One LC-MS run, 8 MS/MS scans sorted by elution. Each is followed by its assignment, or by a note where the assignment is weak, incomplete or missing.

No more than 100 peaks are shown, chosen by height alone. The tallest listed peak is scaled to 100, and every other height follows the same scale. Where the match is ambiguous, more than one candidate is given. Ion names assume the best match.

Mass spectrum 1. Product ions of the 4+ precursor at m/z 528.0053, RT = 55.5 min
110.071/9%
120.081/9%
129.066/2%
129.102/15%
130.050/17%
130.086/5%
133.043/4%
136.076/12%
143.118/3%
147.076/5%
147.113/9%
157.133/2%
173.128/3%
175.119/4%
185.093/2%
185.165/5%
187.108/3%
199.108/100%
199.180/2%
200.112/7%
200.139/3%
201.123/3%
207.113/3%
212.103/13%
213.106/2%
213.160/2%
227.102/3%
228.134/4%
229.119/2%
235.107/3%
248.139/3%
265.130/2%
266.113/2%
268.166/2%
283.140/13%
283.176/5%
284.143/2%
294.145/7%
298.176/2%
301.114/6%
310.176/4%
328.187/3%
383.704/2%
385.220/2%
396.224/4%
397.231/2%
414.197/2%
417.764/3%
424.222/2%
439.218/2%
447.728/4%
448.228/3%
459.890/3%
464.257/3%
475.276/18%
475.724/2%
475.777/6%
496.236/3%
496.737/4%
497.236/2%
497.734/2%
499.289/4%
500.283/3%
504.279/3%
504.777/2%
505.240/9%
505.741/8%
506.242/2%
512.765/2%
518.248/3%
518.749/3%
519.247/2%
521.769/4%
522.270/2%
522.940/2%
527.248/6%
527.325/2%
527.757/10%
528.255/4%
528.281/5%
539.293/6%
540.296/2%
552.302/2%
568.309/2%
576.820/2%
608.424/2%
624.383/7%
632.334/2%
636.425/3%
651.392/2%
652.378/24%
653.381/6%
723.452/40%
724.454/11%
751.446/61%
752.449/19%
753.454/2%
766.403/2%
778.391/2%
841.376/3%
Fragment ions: y1 = 147.113; y2 = 310.176; y3 = 439.218; y4 = 552.302; y6 = 841.376; b9²⁺ = 521.769; y1-H2O = 129.102; y1-NH3 = 130.086; y2-NH3²⁺ = 147.076; b9-H2O²⁺ = 512.765; immonium H = 110.071; immonium C(cam) = 133.043; immonium Y = 136.076; b9²⁺ 13C = 522.270
Best candidate: KIIHQDGYSPEEC(+57.02)LEYK (90%)

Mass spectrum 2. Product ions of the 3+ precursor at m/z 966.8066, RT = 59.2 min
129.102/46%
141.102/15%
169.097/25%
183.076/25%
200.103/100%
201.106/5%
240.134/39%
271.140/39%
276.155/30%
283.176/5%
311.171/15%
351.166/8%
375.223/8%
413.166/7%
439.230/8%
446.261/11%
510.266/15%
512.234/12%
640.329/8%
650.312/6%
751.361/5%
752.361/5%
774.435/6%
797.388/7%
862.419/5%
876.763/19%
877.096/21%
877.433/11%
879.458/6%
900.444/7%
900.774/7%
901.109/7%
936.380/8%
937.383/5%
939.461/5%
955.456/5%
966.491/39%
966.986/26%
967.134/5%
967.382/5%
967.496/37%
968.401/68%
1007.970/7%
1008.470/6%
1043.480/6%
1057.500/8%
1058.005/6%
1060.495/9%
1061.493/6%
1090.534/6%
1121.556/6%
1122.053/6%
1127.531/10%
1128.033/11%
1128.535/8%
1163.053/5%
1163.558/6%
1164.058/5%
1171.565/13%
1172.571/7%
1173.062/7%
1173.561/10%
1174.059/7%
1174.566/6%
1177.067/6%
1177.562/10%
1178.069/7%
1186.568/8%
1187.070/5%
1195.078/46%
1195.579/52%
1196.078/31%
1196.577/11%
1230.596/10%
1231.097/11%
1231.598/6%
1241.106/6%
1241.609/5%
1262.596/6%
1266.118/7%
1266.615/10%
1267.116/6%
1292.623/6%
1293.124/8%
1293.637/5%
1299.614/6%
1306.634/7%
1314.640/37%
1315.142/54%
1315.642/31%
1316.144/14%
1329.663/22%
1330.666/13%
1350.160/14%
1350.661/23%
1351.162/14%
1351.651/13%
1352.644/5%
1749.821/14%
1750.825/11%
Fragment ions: y2 = 276.155; y3 = 375.223; y4 = 446.261; y7 = 774.435; y10 = 1090.534; y13 = 1329.663; y23²⁺ = 1195.078; y24²⁺ = 1230.596; y25²⁺ = 1266.118; y26²⁺ = 1314.640; y26³⁺ = 876.763; y27²⁺ = 1350.160; y27³⁺ = 900.444; b2 = 200.103; b3 = 271.140; b5 = 439.230; b6 = 510.266; b11 = 1043.480; b12 = 1171.565; b26²⁺ = 1262.596; y23-NH3²⁺ = 1186.568; b2-NH3 = 183.076; b4-NH3 = 351.166; internal AP-CO = 141.102; internal AP = 169.097; internal APA = 240.134; internal APAA = 311.171; b2 13C = 201.106; y26³⁺ 13C = 877.096; y26³⁺ 13C2 = 877.433; y27³⁺ 13C = 900.774; y27³⁺ 13C2 = 901.109; b12 13C = 1172.571; y23-NH3²⁺ 13C = 1187.070; y23²⁺ 13C = 1195.579; y23²⁺ 13C2 = 1196.078; y23²⁺ 13C3 = 1196.577; y24²⁺ 13C = 1231.097; y24²⁺ 13C2 = 1231.598; y25²⁺ 13C = 1266.615; y25²⁺ 13C2 = 1267.116; y26²⁺ 13C = 1315.142; y26²⁺ 13C2 = 1315.642; y26²⁺ 13C3 = 1316.144; y13 13C = 1330.666; y27²⁺ 13C = 1350.661; y27²⁺ 13C2 = 1351.162
Best candidate: AQAPAAPADEVKPAETPAANSDQTVAVKE with a sodium ion in place of a proton (+21.982 Da) (unlocalised) (90%)

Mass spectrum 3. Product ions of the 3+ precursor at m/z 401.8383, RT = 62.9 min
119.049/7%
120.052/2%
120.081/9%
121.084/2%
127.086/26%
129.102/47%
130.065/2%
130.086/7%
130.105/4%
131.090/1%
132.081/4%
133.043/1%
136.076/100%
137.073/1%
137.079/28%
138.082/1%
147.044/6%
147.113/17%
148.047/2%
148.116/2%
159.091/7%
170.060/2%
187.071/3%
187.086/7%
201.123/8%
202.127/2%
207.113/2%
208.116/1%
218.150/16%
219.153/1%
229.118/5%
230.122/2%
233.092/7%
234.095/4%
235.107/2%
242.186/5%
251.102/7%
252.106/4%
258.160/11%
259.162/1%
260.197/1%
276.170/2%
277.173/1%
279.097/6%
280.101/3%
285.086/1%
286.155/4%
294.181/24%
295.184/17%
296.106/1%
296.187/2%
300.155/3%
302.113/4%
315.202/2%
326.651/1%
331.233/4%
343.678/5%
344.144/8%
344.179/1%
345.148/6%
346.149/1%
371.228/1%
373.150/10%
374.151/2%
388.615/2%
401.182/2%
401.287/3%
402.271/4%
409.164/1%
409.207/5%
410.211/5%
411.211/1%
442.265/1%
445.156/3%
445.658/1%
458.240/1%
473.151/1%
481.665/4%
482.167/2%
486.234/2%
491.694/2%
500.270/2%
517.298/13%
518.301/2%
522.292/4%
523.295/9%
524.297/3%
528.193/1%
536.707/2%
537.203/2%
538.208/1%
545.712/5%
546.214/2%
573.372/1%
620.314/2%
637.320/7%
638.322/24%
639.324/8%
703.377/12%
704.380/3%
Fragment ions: no assignments
Best candidate: no peptide assigned

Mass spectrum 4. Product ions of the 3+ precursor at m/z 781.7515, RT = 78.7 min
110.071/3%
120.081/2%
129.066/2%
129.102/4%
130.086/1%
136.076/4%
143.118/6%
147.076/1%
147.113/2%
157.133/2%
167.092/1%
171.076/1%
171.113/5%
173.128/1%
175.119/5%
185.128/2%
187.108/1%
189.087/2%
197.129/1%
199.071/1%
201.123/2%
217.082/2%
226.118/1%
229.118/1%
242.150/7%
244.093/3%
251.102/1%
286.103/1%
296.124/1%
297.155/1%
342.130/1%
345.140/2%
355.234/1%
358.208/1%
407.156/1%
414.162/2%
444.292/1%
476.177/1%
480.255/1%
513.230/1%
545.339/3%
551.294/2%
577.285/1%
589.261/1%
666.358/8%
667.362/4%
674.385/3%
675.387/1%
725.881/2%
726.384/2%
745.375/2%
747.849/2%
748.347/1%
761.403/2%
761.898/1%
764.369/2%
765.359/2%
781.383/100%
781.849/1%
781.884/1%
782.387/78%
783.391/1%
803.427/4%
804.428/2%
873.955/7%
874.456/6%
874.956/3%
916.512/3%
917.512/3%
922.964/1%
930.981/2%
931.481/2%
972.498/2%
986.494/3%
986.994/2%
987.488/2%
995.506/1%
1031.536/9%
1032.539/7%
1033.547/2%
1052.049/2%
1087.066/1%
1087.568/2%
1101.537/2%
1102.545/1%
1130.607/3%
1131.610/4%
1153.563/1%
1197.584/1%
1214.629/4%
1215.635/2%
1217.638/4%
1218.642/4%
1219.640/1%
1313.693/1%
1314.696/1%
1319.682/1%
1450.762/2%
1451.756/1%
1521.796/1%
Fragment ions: y1 = 175.119; y4 = 480.255; y5 = 551.294; y6 = 745.375; y8 = 972.498; y9 = 1101.537; y10 = 1214.629; y11 = 1313.693; y12 = 1450.762; y12²⁺ = 725.881; y13 = 1521.796; y13²⁺ = 761.403; y15²⁺ = 873.955; y16²⁺ = 930.981; y19²⁺ = 1087.066; b2 = 171.113; b3 = 242.150; b4 = 355.234; y17-NH3²⁺ = 986.494; a2 = 143.118; internal PQA = 297.155; immonium H = 110.071; immonium Y = 136.076; y12²⁺ 13C = 726.384; y13²⁺ 13C = 761.898; y15²⁺ 13C = 874.456; y15²⁺ 13C2 = 874.956; y16²⁺ 13C = 931.481; y17-NH3²⁺ 13C = 986.994; y17-NH3²⁺ 13C2 = 987.488; y19²⁺ 13C = 1087.568; y9 13C = 1102.545; y10 13C = 1215.635; y11 13C = 1314.696; y12 13C = 1451.756
Best candidate: AVALQNPQAHVIENLH(+57.02)AAAYR (90%)

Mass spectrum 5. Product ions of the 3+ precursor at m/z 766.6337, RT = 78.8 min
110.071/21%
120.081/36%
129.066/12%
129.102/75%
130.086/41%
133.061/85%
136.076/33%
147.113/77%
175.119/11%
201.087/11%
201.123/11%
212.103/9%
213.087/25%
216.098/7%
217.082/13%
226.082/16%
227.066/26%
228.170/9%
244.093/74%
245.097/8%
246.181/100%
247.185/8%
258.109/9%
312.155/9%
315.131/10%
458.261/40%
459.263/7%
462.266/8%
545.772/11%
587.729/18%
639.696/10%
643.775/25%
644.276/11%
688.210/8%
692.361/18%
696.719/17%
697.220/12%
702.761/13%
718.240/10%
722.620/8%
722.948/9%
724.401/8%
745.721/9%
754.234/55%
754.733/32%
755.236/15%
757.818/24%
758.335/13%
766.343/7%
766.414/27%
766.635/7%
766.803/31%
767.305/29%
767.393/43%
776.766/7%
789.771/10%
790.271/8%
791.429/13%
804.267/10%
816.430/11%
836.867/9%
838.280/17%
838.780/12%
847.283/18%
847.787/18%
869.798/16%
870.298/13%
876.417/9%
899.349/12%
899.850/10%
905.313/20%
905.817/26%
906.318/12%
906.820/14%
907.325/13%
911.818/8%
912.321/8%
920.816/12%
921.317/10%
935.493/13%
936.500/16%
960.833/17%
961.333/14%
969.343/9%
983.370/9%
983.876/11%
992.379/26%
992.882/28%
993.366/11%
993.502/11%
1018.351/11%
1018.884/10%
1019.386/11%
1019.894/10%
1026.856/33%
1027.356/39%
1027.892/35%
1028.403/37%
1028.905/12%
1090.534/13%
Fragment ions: y1 = 147.113; y2 = 246.181; y4 = 458.261; y6 = 692.361; y7 = 791.429; y15²⁺ = 899.349; y17²⁺ = 992.379; b2 = 244.093; b3 = 315.131; y1-H2O = 129.102; y1-NH3 = 130.086; y2-H2O = 228.170; b2-H2O = 226.082; b2-NH3 = 227.066; a2 = 216.098; precursor³⁺ = 766.635; internal AGE = 258.109; internal PDV = 312.155; immonium F = 120.081; immonium Y = 136.076; b2 13C = 245.097; y2 13C = 247.185; y4 13C = 459.263; y15²⁺ 13C = 899.850; y17²⁺ 13C = 992.882
Best candidate: DQAGEYEC(+57.02)SAENDVSFPDVK with a potassium ion in place of a proton (+37.956 Da); the site is not settled (90%)

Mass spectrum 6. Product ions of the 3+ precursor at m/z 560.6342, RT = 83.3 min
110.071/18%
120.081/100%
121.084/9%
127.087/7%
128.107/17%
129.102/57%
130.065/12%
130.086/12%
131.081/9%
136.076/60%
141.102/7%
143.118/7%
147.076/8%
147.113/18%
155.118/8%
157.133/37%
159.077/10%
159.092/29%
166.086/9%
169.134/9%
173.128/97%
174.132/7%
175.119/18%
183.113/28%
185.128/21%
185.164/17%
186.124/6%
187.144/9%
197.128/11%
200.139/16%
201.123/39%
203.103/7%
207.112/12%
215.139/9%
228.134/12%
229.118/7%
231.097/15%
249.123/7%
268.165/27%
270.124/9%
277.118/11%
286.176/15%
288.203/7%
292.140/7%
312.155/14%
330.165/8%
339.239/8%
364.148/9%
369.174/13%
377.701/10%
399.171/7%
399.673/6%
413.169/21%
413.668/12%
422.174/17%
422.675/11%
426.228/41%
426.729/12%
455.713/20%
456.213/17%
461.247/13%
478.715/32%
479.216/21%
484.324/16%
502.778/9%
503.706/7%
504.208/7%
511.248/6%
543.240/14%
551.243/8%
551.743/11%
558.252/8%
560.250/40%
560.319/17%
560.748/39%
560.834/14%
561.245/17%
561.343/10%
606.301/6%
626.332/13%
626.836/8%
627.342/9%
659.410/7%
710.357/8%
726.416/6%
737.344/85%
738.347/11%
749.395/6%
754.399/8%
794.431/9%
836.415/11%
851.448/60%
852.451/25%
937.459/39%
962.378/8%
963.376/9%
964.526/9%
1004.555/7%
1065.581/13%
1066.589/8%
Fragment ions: y1 = 175.119; y4 = 461.247; y6 = 754.399; y6²⁺ = 377.701; y7 = 851.448; y7²⁺ = 426.228; y8 = 964.526; y9 = 1065.581; y10²⁺ = 626.332; b2 = 201.123; b3 = 330.165; b2-H2O = 183.113; b3-H2O = 312.155; a2 = 173.128; immonium H = 110.071; immonium W = 159.092; a2 13C = 174.132; y7²⁺ 13C = 426.729; y10²⁺ 13C = 626.836; y10²⁺ 13C2 = 627.342; y7 13C = 852.451; y9 13C = 1066.589
Best candidate: VTEVWTLPH(+57.02)VTGQR (75%)

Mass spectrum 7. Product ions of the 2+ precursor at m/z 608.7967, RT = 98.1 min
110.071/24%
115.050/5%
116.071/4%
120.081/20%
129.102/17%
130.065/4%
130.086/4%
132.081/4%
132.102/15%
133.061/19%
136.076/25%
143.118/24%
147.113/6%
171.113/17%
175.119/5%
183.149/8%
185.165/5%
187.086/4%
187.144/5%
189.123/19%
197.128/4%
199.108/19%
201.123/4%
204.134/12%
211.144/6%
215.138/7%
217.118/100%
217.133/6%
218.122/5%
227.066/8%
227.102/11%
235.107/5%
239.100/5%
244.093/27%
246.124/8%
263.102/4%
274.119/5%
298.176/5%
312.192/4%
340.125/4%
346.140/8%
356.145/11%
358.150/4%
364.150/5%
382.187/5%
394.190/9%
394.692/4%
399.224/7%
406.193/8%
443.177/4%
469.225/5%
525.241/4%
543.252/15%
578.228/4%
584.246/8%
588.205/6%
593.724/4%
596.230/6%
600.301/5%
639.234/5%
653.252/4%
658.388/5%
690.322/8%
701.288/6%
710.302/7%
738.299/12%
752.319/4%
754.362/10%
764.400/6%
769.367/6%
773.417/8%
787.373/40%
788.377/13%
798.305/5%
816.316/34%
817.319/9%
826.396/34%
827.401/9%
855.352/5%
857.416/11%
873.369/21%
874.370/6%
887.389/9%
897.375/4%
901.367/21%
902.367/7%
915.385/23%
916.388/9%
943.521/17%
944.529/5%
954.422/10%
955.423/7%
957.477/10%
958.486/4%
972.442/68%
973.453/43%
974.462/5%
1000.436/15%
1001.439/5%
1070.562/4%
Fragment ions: y1 = 132.102; y2 = 189.123; b3 = 358.150; b5 = 588.205; b6 = 701.288; b7 = 816.316; b8 = 915.385; b10²⁺ = 543.252; y2-H2O = 171.113; b7-H2O = 798.305; b8-H2O = 897.375; a8 = 887.389; immonium H = 110.071; immonium Y = 136.076; b7 13C = 817.319; b8 13C = 916.388
Best candidate: YGHDDLDVIGL (99%)

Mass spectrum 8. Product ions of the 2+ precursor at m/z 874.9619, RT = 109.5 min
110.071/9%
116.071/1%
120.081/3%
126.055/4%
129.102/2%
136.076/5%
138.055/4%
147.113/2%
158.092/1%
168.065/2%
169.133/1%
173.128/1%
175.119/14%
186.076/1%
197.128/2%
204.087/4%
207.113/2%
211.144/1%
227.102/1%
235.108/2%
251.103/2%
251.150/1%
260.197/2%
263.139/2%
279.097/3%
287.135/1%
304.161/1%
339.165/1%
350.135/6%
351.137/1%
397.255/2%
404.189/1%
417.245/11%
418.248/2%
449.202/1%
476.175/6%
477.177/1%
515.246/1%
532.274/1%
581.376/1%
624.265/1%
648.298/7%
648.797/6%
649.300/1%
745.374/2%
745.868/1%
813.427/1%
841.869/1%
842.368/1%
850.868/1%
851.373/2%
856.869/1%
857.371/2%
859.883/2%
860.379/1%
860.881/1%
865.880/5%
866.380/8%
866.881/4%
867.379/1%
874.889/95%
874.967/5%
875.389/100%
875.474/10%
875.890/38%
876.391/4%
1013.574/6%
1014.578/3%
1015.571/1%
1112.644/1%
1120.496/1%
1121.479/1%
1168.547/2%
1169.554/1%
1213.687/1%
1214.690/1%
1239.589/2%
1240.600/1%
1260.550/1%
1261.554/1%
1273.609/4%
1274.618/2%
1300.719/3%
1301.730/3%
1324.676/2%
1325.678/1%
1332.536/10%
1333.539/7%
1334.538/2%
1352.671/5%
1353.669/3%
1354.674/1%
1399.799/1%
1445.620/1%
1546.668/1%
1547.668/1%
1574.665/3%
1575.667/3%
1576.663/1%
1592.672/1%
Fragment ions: y1 = 147.113; y2 = 260.197; y3 = 397.255; y5 = 581.376; y9 = 1013.574; y10 = 1112.644; y11 = 1213.687; y12 = 1300.719; y13 = 1399.799; b2 = 279.097; b3 = 350.135; b4 = 449.202; b11 = 1168.547; b12 = 1239.589; b13 = 1352.671; b14²⁺ = 745.374; y1-H2O = 129.102; a2 = 251.103; a13 = 1324.676; precursor²⁺ = 874.967; immonium H = 110.071; immonium Y = 136.076; b3 13C = 351.137; precursor²⁺ 13C = 875.474; y9 13C = 1014.578; b11 13C = 1169.554; y11 13C = 1214.690; b12 13C = 1240.600; y12 13C = 1301.730; a13 13C = 1325.678; b13 13C = 1353.669; b13 13C2 = 1354.674
Best candidate: DYAVSTVPVVDALHLK with a sodium ion in place of a proton (+21.982 Da); the site is not settled (90%)

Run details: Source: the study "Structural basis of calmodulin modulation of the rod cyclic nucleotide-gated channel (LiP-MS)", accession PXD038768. The sample comes from Bos taurus. Limited proteolysis coupled to mass spectrometry (LiP-MS) was used to map structural changes in the rod cyclic nucleotide-gated channel when it binds calmodulin, directly in native bovine rod outer segment membranes. Membrane suspensions were incubated with increasing amounts of calmodulin (0-3 ug) and briefly digested with proteinase K (LiP), or mock-treated with water as trypsin-only controls, in quadruplicates. Sample conditions: material: rod outer segment membranes. Protease: trypsin. Acquisition: HCD on Orbitrap Exploris 480.